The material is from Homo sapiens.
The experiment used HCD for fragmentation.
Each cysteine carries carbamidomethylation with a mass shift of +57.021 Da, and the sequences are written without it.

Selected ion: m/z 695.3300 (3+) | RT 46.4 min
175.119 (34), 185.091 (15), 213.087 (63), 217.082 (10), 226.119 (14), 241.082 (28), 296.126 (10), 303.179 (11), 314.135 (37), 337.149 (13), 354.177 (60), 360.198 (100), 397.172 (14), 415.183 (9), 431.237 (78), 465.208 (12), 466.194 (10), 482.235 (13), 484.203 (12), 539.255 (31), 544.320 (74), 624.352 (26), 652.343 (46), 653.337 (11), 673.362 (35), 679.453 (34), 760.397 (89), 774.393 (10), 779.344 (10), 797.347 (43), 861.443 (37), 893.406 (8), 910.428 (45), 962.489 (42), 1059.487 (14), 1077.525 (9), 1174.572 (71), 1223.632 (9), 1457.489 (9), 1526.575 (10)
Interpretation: Q(deam)EPGAQQGIPDTTSELAGQR - possible, 40%; else QEPGAQQ(deam)GIPDTTSELAGQR - unlikely, 25%; else QEPGAQ(deam)QGIPDTTSELAGQR - unlikely, 25%
Positional isomers that this scan does not fully resolve.
Protein: Break repair meiotic recombinase recruitment factor 1 (BRME1, Q0VDD7) | Protein positions: 494-513 | Observed mass: 2082.968 Da
Ion assignments (best match):
175.119 34 y1
185.091 15 int(PD-28)
213.087 63 int(PD)
217.082 10 int(DT)
226.119 14 int(PGA)
241.082 28 b2-18
296.126 10 int(PDT-18)
303.179 11 y2
314.135 37 int(PDT)
337.149 13 ?
354.177 60 int(PGAQ)
360.198 100 y3
397.172 14 ?
415.183 9 int(PDTT)
431.237 78 y4
465.208 12 ?
466.194 10 b5-18
482.235 13 int(PGAQQ)
484.203 12 b5
539.255 31 y10^2+
544.320 74 y5
624.352 26 ?
652.343 46 ?
653.337 11 ?
673.362 35 y6
679.453 34 ?
760.397 89 y7
774.393 10 ?
779.344 10 b8-18
797.347 43 b8
861.443 37 y8
893.406 8 b9-17
910.428 45 b9
962.489 42 y9
1059.487 14 ?
1077.525 9 y10
1174.572 71 y11
1223.632 9 ?
1457.489 9 ?
1526.575 10 ?